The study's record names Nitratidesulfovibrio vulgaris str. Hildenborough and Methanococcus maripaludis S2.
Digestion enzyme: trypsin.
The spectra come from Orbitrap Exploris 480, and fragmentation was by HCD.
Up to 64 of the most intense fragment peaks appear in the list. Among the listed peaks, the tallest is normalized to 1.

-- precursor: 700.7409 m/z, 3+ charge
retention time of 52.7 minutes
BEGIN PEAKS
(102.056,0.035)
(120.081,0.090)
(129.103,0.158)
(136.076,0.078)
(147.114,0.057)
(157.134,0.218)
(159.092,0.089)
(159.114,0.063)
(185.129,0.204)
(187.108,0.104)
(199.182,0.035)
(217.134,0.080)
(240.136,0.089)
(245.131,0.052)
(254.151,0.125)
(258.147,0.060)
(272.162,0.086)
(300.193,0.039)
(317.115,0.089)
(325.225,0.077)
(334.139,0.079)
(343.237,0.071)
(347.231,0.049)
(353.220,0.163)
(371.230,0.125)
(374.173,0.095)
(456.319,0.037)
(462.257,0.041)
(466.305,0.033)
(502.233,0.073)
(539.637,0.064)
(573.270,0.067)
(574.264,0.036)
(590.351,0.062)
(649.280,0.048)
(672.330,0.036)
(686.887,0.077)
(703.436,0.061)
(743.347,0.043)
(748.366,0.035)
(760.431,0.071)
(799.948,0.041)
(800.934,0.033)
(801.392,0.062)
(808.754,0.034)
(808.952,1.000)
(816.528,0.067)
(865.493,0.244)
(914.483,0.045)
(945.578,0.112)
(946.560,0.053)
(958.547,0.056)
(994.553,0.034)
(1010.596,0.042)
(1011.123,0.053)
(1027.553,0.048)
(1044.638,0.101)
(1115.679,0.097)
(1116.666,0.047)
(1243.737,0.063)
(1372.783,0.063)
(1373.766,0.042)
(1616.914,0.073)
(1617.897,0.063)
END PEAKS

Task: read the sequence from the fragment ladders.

Since the precursor at m/z 700.7409 has charge 3+, its neutral mass is 2099.201 Da.

y series from the C-terminal end, starting value H2O + H+ (19.018):
y1 147.114: +128.096 = K
y3 347.231: +200.117 = a gap consistent with L/I + S, or T + V
y4 462.257: +115.026 = D
y5 590.351: +128.094 = K
y6 703.436: +113.085 = L/I
y7 816.528: +113.092 = L/I
y8 945.578: +129.050 = E
y9 1044.638: +99.060 = V
y10 1115.679: +71.041 = A
y11 1243.737: +128.058 = Q
y12 1372.783: +129.046 = E
y14 1616.914: +244.131 = a gap consistent with F + P, or L/I + M
Step from the final y ion to the whole peptide (MH+): 483.29 = residues left unassigned

Series: b; read from: N-terminus; start: a proton (1.007):
b2 185.129: +184.122 = a gap consistent with A + L/I
b3 272.162: +87.033 = S
b4 371.230: +99.068 = V

The complement of y 1616.914 lies 113.07 from b 371.230: L/I

So far the sequence reads <gap 184.122>SVL<gap 244.131>EQAVELLKD<gap 200.117>K, with masses in place of the unread parts. Leu and Ile weigh the same, so both are written L.

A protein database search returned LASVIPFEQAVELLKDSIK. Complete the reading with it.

LA accounts for the 184.122 gap (calc. 184.121).
PF accounts for the 244.131 gap (calc. 244.121).
SI accounts for the 200.117 gap (calc. 200.116).
The peptide's calculated mass is 2099.188 Da.

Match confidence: 0.99
What each peak is: {"y14++": 808.95, "y15++": 865.49, "a2+": 157.13, "b2+": 185.13, "b4-H2O+": 353.22, "y1-H2O+": 129.10, "b3-H2O+": 254.15, "b4+": 371.23, "y8+": 945.58, "SV internal": 187.11, "y9+": 1044.64, "y10+": 1115.68, "PFE internal": 374.17, "Imm-F": 120.08, "ASV-H2O internal": 240.14, "b3+": 272.16, "PF-CO internal": 217.13, "y12++": 686.89, "y14+": 1616.91, "PFEQ internal": 502.23, "a4+": 343.24, "y13++": 760.43, "PFEQA internal": 573.27, "y7+": 816.53, "y12+": 1372.78, "y11+": 1243.74, "SV-CO internal": 159.11, "y5+": 590.35, "y6+": 703.44, "ASV internal": 258.15, "y1+": 147.11, "y17++": 958.55, "PF internal": 245.13, "y3+": 347.23, "y14-H2O++": 799.95, "y4+": 462.26, "SVI internal": 300.19, "Imm-E": 102.06, "b5-H2O+": 466.31}